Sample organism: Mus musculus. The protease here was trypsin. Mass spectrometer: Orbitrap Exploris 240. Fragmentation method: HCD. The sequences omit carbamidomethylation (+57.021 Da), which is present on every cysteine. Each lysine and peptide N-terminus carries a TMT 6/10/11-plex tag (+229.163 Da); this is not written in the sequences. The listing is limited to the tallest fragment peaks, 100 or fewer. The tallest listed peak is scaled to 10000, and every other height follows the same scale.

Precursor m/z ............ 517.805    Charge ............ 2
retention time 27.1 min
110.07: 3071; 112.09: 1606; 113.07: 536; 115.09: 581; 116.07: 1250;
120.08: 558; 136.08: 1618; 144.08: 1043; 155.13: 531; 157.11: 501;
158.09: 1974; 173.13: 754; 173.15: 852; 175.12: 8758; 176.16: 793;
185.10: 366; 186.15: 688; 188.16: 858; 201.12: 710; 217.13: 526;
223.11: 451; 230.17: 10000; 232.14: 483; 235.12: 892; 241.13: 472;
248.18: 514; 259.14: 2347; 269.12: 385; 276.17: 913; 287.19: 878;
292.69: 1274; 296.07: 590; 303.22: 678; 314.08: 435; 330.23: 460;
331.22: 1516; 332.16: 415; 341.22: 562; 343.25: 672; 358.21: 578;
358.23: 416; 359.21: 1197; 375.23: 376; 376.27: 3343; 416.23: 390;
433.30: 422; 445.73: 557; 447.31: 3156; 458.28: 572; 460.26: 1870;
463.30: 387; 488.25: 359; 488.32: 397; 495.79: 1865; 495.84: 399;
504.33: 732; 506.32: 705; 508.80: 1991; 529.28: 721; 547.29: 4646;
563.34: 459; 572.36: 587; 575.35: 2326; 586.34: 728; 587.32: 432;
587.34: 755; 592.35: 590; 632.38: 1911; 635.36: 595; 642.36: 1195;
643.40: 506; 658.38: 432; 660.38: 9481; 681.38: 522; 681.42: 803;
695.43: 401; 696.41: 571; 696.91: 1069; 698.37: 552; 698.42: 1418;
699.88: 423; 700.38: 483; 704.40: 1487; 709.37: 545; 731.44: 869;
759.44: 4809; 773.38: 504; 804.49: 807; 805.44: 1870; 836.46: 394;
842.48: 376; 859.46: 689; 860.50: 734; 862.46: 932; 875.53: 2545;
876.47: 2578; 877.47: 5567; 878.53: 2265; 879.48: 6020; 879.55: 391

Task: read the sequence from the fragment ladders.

The precursor at m/z 517.805 with charge 2+ has a neutral mass of 1033.595 Da.

y ladder, starting at 19.018 for water plus a proton, read from the C-terminus:
y1 175.12: +156.10 = R
y2 276.17: +101.05 = T
y3 375.23: +99.06 = V
y4 488.32: +113.09 = L/I
y5 575.35: +87.03 = S
y6 704.40: +129.05 = E
From the final y ion to the whole peptide (MH+): 330.20 = T with the terminal +229.16

The b ions, taken from the N-terminus, build up from a proton (1.007):
b1 331.22: +330.21 = T with the terminal +229.16
b2 460.26: +129.04 = E
b3 547.29: +87.03 = S
b4 660.38: +113.09 = L/I
b5 759.44: +99.06 = V
b6 860.50: +101.06 = T
From the end of the b ladder to the whole peptide (MH+, less water): 156.09 = R

The peptide matched here is TESLVTR; its mass is calculated as 1033.597 Da. Note that the steps do not separate L from I.

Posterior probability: 99%
Annotated peaks: y1 +R 175.12 | y2 +T 276.17 | y3 +V 375.23 | y4 +L 488.32 | y5 +S 575.35 | y6 +E 704.40 | b1 +T 331.22 | b2 +E 460.26 | b3 +S 547.29 | b4 +L 660.38 | b5 +V 759.44 | b6 +T 860.50 | y1-H2O 157.11 | y1-NH3 158.09 | y2-NH3 259.14 | y3-NH3 358.21 | b3-H2O 529.28 | b4-H2O 642.36 | b6-H2O 842.48 | a1 303.22 | a4 632.38 | a5 731.44 | parent-H2O^2 508.80 | Imm-R-NH3 112.09 | whole tag 230.17